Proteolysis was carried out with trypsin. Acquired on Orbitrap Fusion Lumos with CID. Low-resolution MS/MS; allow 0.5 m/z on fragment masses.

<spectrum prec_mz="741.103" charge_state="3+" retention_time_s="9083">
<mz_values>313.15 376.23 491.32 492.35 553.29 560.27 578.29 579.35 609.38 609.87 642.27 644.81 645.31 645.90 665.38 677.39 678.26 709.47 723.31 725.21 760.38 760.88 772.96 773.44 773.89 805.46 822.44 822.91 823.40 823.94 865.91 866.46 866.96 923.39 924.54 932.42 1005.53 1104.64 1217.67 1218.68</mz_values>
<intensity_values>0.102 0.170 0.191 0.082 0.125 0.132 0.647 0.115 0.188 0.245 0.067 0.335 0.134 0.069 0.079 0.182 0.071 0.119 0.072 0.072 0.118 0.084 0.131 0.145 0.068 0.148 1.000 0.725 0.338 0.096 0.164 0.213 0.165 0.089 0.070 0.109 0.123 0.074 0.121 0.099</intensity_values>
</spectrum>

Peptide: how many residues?
The peptide has 16 residues.

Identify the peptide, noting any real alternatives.
1. [+229.1629]-IFLTTAEVIAQQVSDK[+229.1629] (prob. 90%)

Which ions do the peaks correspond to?
376.23 y1+ +K[+229.1629] | 491.32 y2+ +D | 578.29 y3+ +S | 677.39 y4+ +V | 866.96 y14++ | 1005.53 b7+ | 1104.64 b8+ +V | 553.29 b8++ | 1217.67 b9+ +I | 609.87 b9++ | 644.81 b10++ +A | 773.44 b12++ +QQ | 822.44 b13++ +V | 865.91 b14++ +S | 923.39 b15++ +D | 560.27 y3-H2O+ | 805.46 y5+ or b5+ | 492.35 y2+ M+1 | 579.35 y3+ M+1 | 678.26 y4+ M+1 | 1218.68 b9+ M+1

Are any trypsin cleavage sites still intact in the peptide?
It has none.

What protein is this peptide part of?
NADP-dependent malic enzyme (ME1, P48163, Homo sapiens), residues 477 to 492; number of other genes with the same peptide: 1.